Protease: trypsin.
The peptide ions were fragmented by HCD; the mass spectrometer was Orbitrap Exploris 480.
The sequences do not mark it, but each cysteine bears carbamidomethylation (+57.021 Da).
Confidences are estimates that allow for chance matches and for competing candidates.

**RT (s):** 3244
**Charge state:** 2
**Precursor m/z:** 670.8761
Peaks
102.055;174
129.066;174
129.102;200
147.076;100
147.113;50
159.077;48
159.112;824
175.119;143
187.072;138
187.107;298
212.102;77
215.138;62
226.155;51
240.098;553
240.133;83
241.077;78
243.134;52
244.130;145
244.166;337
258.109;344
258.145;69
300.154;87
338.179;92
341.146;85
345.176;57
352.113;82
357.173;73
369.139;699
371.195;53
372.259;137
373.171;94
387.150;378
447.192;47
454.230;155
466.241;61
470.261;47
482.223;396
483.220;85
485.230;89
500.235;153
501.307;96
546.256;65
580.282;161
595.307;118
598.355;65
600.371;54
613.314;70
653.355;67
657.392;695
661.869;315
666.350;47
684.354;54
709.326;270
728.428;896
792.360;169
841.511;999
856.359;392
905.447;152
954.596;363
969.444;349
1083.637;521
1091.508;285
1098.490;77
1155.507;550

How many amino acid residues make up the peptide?
Its length is 12 residues.

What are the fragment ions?
841.511 y8
728.428 y7
369.139 b3-H2O
657.392 y6
240.098 b2-H2O
1083.637 y10
482.223 b4-H2O
387.150 b3
954.596 y9
258.109 b2
244.166 y2
661.869 prec-H2O^2
129.102 y1-H2O
102.055 a1
129.066 AG internal
500.235 b4
372.259 y3
595.307 b5-H2O
501.307 y4
240.133 EK-H2O internal
613.314 b5
258.145 EK internal
215.138 EI-CO internal
600.371 y5
684.354 b6
371.195 QEI internal
243.134 EI internal
226.155 y2-H2O
147.113 y1
666.350 b6-H2O

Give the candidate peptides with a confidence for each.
{"EQEILAGVEKPK": "near certain"}
Probably co-isolated: SVGELM[Oxidation]ENQYR (2+), giving y1 175.119, b2 187.107, b3 244.130, y2 338.179, b4 373.171, y3 466.241, y4 580.282, y5 709.326, y6 856.359, y7 969.444, y8 1098.490, y9 1155.507